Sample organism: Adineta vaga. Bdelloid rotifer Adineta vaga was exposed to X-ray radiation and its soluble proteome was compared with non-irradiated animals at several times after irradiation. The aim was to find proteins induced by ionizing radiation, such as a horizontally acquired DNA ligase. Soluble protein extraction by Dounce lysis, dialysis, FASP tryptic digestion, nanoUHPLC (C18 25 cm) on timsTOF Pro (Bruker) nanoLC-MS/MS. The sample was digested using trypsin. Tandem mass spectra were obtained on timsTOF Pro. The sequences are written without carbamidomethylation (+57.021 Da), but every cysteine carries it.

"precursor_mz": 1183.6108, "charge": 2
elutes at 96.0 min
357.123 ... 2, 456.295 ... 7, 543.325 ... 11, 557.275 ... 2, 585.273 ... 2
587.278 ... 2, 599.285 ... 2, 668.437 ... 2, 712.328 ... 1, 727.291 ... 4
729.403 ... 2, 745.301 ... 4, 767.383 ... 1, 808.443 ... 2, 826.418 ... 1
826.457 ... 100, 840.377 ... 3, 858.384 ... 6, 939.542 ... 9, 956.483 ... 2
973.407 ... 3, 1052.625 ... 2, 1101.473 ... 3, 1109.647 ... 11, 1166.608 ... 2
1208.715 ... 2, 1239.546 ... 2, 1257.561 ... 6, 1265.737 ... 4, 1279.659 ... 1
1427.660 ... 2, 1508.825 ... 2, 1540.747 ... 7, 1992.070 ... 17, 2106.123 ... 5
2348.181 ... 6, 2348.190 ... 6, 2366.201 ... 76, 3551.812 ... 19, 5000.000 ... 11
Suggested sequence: EMNPLCLDQGVGLIPWSPLAR
Confidence: very high
Other candidates: none close
Theoretical neutral mass: 2365.1923 Da | Error: +6.2 ppm | Backbone bonds with an ion: 15 of 20 | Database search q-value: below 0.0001
Assignments: 826.457 [y7], 2366.201 [precursor], 1992.070 [y18], 1109.647 [y10], 543.325 [y5], 939.542 [y8], 456.295 [y4], 1540.747 [b14], 1257.561 [b11], 858.384 [b7], 2106.123 [y19], 727.291 [b6-H2O], 1265.737 [y12], 745.301 [b6], 1101.473 [b9], 973.407 [b8], 840.377 [b7-H2O], 1427.660 [b13], 585.273 [b5], 599.285 [internal-PLCLD], 1508.825 [y14], 729.403 [y6], 1239.546 [b11-H2O], 1208.715 [y11], 1052.625 [y9], 357.123 [b3-H2O], 557.275 [a5], 808.443 [y7-H2O]